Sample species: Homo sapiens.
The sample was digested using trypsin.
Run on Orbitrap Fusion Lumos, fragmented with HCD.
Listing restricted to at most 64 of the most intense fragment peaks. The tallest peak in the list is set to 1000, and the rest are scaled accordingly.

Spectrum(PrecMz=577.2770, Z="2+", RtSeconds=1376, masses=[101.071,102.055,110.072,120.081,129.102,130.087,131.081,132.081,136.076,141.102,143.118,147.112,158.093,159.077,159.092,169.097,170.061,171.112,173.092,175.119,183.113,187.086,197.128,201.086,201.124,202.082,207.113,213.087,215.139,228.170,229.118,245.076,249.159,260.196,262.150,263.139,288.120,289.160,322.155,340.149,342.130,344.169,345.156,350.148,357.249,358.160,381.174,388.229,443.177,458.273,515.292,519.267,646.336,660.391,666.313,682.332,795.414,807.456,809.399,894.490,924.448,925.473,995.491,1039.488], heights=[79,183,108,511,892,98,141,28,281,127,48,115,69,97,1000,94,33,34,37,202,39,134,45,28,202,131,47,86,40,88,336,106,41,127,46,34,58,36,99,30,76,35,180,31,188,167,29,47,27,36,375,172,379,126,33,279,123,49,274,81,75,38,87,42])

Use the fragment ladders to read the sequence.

The precursor ion (m/z 577.2770, charge 2+) has a neutral mass of 1152.539 Da.

Reading the y ions from the C-terminus, with water plus a proton (19.018) as the start:
y1 175.119: +156.101 = R
y2 262.150: +87.031 = S
y4 458.273: +196.123 = a mass that would fit P + V
y5 515.292: +57.019 = G
y6 646.336: +131.044 = M
y7 809.399: +163.063 = Y
Last y ion to whole peptide (MH+): 344.15 = a gap, left open

In the b series, reading runs from the N-terminus and begins at a proton (1.007):
b2 159.077: +158.070 = a mass that would fit A + S, or G + T
b3 345.156: +186.079 = W

Reading, N- to C-terminus: [gap 158.070]WYMG[gap 196.123]SR (unresolved stretches are given as masses).

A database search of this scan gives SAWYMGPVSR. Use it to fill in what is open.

- SA: calculated 158.069, observed 158.070
- PV: calculated 196.121, observed 196.123
Its calculated mass is 1152.539 Da, and the precursor gives 1152.539.

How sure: 99%
Labelled peaks:
m/z 159.09: immonium W
m/z 646.34: y6
m/z 515.29: y5
m/z 136.08: immonium Y
m/z 809.40: y7
m/z 175.12: y1
m/z 345.16: b3
m/z 131.08: a2
m/z 159.08: b2
m/z 158.09: y1-NH3
m/z 262.15: y2
m/z 458.27: y4